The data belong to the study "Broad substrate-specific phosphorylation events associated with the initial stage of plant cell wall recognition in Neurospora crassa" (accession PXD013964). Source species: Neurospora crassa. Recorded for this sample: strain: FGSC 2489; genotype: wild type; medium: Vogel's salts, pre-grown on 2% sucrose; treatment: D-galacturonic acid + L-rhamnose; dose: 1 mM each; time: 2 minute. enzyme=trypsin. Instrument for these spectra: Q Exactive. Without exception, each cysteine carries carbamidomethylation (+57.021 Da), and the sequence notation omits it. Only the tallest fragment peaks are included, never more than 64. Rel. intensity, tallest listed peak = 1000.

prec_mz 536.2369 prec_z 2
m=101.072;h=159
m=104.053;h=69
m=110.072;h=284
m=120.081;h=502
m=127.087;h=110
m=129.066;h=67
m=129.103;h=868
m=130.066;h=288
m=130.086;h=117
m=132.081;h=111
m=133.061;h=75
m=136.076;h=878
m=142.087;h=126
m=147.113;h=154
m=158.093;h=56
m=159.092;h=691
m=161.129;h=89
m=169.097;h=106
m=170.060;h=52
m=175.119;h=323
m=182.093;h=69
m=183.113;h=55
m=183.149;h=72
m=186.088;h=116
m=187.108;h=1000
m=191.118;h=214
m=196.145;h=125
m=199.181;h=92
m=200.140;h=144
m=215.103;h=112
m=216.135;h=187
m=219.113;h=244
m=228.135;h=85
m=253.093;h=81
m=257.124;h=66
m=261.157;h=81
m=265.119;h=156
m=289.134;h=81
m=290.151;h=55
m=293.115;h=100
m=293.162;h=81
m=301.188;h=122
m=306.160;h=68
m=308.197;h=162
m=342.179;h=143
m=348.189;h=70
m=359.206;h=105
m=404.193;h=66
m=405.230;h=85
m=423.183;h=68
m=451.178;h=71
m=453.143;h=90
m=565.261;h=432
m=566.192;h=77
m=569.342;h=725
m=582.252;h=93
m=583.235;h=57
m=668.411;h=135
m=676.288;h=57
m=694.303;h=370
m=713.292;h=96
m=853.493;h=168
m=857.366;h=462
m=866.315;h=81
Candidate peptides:
#1 DVYECVMR (0.90)
Modified residues: only the fixed ones; Formula: C44H70N12O15S2; Calculated monoisotopic mass: 1070.4525 Da; Error: +6.3 ppm; Share of listed intensity explained: 34%; Bonds covered: 6 of 7; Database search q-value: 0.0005; Protein: Ribonucleoside-diphosphate reductase large chain (rnr-1, Q9UW15); Observed mass: 1070.459 Da; Residues the ladder does not order: D1-V2
Peaks accounted for:
175.119 → y1
306.160 → y2
405.230 → y3
565.261 → y4
694.303 → y5
857.366 → y6
215.103 → b2
158.093 → y1-NH3
289.134 → y2-NH3
676.288 → y5-H2O
187.108 → a2
453.143 → int YEC
104.053 → M immonium
136.076 → Y immonium